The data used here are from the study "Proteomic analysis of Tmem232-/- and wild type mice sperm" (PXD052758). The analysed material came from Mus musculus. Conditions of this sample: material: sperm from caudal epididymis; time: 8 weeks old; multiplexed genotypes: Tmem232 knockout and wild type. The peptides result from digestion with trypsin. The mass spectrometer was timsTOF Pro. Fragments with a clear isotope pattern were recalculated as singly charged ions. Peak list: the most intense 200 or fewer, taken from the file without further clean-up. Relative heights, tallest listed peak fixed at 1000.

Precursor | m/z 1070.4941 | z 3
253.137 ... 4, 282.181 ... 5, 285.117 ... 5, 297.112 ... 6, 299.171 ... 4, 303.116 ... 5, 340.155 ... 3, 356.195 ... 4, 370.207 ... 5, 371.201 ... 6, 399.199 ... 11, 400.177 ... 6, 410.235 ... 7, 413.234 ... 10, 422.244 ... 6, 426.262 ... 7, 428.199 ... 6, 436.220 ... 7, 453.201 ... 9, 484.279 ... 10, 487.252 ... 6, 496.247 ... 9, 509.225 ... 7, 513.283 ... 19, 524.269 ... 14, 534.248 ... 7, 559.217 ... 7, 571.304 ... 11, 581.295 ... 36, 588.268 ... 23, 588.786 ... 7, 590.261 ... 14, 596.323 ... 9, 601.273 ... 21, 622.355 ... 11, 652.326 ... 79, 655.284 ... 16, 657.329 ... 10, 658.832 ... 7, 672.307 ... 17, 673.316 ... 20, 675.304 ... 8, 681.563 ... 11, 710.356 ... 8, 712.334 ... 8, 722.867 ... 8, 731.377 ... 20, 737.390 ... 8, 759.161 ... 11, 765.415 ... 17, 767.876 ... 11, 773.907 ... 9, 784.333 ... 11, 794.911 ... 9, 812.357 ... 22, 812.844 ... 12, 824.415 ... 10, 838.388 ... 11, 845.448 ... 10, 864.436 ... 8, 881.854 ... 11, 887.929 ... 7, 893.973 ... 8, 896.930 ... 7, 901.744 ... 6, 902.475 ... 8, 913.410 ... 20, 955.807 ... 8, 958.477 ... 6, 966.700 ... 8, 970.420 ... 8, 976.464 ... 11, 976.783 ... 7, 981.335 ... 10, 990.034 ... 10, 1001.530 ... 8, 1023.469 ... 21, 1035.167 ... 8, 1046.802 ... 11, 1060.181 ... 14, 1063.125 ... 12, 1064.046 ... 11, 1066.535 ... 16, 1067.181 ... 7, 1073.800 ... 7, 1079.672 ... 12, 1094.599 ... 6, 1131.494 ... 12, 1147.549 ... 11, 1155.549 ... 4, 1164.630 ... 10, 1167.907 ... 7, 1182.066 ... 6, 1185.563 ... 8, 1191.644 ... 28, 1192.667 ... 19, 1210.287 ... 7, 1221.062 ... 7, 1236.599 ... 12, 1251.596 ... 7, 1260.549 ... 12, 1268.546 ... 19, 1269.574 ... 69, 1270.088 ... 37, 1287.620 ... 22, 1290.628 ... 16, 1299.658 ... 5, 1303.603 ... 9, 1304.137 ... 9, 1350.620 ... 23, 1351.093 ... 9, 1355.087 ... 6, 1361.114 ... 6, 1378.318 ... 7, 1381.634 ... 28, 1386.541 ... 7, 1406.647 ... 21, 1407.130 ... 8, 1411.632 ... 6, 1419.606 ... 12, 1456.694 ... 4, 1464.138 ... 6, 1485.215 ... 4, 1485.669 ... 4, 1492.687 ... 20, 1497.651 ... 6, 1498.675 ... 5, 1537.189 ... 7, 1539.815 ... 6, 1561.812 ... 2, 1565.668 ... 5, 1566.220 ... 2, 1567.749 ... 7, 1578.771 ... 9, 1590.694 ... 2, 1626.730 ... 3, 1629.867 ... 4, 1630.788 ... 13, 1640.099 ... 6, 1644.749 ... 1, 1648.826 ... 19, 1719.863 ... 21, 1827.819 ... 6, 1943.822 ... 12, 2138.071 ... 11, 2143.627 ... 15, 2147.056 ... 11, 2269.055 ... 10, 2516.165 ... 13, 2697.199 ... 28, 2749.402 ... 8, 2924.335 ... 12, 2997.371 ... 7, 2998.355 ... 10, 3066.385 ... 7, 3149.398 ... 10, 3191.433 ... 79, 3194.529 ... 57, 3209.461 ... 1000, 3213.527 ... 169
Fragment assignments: 675.30 is y6, 812.36 is y7, 913.41 is y8, 1131.49 is y10, 1260.55 is y11, 1565.67 is y14, 1943.82 is y18, 2269.06 is y21, 1221.06 is y23^2, 1269.57 is y24^2, 1498.68 is y28^2, 399.20 is b5, 672.31 is b7, 1303.60 is b26^2, 1361.11 is b27^2, 655.28 is b7-NH3, 1023.47 is b11-NH3, 3209.46 is parent
Plausible peptides:
1. AAAANLC[Carbamidomethyl]PGDVILAIDGFGTESMTHADAQDR + a sodium ion in place of a proton (+21.982 Da) (site open), probability 40%
Measured neutral mass: 3208.460 Da